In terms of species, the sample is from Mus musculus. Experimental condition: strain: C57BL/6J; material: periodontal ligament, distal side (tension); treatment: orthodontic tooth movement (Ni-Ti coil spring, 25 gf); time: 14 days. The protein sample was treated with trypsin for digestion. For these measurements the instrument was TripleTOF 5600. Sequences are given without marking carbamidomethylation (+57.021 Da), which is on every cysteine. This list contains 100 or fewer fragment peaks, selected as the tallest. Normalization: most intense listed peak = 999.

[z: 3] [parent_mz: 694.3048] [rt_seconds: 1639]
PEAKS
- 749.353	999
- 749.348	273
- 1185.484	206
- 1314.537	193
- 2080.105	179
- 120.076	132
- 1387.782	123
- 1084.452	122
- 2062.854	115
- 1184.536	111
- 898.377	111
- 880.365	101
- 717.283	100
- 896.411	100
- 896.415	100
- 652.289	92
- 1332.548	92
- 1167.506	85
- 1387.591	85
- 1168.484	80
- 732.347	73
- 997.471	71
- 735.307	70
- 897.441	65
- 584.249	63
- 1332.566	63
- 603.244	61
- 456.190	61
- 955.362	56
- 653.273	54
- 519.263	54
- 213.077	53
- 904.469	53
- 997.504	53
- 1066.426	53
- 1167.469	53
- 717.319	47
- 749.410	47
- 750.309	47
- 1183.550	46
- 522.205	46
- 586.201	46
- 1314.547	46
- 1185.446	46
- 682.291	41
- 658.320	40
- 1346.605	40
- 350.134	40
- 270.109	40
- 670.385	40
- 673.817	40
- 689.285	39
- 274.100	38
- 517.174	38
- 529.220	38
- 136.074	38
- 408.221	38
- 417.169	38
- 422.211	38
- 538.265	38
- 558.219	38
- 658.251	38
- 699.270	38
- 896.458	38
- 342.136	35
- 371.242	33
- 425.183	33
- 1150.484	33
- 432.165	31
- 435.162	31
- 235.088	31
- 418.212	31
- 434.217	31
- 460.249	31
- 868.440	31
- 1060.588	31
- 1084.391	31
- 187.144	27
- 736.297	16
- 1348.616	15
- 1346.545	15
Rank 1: DGTGGM[Oxidation]SIYGETFPDENFK
Estimated confidence: 0.90
Modifications: oxidation on M6
Chemical formula: C90H129N21O34S
Calculated mass: 2079.8732 Da
Error: +9.3 ppm
Explained intensity: 35%
Cleavages seen: 8 of 18
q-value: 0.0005
Protein: Peptidyl-prolyl cis-trans isomerase C (Ppic, P30412)
Precursor neutral mass: 2079.893 Da
Order taken from the database: D1-T3, G4-I8, G10-E11, D15-E16, N17-K19
Explained peaks:
mz,ion
749.348,y6
1185.484,b12
1314.537,b13-18
1084.452,b11
898.377,b9
880.365,b9-18
717.283,b8-18
896.415,y7
652.289,y5
1332.548,b13
997.471,y8
735.307,b8
603.244,internal PDENF
519.263,y4-18
1066.426,b11-18
1167.469,b12-18
1183.550,y10
1346.605,y11
350.134,internal YGE
274.100,b3
517.174,b6-18
136.074,imm. Y
408.221,y3
558.219,b7-64